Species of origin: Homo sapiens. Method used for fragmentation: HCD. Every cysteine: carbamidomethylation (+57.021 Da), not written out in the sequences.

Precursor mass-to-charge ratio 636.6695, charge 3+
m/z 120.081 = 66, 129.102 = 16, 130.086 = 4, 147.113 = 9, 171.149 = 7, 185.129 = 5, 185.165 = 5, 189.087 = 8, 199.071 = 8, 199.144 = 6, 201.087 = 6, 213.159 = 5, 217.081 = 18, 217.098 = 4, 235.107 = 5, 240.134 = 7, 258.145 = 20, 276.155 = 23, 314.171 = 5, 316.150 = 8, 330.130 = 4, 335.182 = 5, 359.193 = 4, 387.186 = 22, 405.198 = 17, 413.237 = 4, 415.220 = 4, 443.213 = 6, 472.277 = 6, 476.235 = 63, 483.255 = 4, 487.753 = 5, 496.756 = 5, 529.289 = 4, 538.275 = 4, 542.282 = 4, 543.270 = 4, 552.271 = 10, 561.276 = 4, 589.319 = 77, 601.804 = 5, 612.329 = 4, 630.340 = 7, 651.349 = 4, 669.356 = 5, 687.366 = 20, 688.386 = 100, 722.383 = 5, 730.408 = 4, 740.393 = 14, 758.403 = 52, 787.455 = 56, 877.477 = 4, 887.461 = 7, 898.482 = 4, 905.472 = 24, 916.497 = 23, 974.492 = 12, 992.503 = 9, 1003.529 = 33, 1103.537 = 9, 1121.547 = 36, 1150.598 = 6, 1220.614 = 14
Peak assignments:
147.113 → y1
276.155 → y2
405.198 → y3
476.235 → y4
589.319 → y5
688.386 → y6
787.455 → y7
916.497 → y8
1003.529 → y9
1150.598 → y10
258.145 → b2
359.193 → b3
472.277 → b4
630.340 → b6
687.366 → b7
758.403 → b8
905.472 → b9
992.503 → b10
496.756 → b10++
1121.547 → b11
561.276 → b11++
1220.614 → b12
129.102 → y1-H2O
130.086 → y1-NH3
387.186 → y3-H2O
898.482 → y8-H2O
240.134 → b2-H2O
612.329 → b6-H2O
669.356 → b7-H2O
335.182 → b7-H2O++
740.393 → b8-H2O
887.461 → b9-H2O
974.492 → b10-H2O
487.753 → b10-H2O++
1103.537 → b11-H2O
552.271 → b11-H2O++
601.804 → b12-H2O++
730.408 → a8
877.477 → a9
171.149 → int. VV-CO
185.129 → int. LA
185.165 → int. VL-CO
189.087 → int. SE-CO
199.071 → int. SE-H2O
199.144 → int. VV
201.087 → int. AE
213.159 → int. VL
217.081 → int. SE
217.098 → int. FS-H2O
235.107 → int. FS
314.171 → int. LAE
316.150 → int. SEV
330.130 → int. AEE
413.237 → int. VLAE
415.220 → int. SEVV
443.213 → int. LAEE
120.081 → imm. F
Peptide: KETLGTGAFSEVVLAEEK
Confidence: very strong
Mods: none; Precursor mass error: -1.1 ppm; Intensity explained: 97%; Bonds covered: 15 of 17; Source protein: Calcium/calmodulin-dependent protein kinase type 1D (CAMK1D, Q8IU85); Position in protein: 26-43; Protein's organism: Homo sapiens